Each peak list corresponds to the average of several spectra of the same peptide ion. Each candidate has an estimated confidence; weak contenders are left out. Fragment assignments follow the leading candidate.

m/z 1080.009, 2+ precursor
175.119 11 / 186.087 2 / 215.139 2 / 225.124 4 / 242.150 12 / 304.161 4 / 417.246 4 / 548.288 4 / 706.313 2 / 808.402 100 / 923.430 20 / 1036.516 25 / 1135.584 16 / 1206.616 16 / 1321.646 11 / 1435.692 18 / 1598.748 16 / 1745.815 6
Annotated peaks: 175.119 y1 +R, 304.161 y2 +E, 417.246 y3 +L, 548.288 y4 +M, 808.402 y6 +PY, 923.430 y7 +D, 1036.516 y8 +I, 1135.584 y9 +V, 1206.616 y10 +A, 1321.646 y11 +D, 1435.692 y12 +N, 1598.748 y13 +Y, 1745.815 y14 +F, 242.150 b2 +LQ, 225.124 b2-NH3, 706.313 b6-H2O, 186.087 internal QG
Putative IDs: {"LQGN(deam)FYNDAVIDPYMLER": "secure"}
Modifications: deamidation on N4 | Elemental formula: C97H143N23O31S | Theoretical neutral mass: 2158.0041 Da | Share of listed intensity explained: 99% | Taxon: Escherichia coli

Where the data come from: In terms of species, the sample is from Escherichia coli. Fragmentation was carried out by HCD.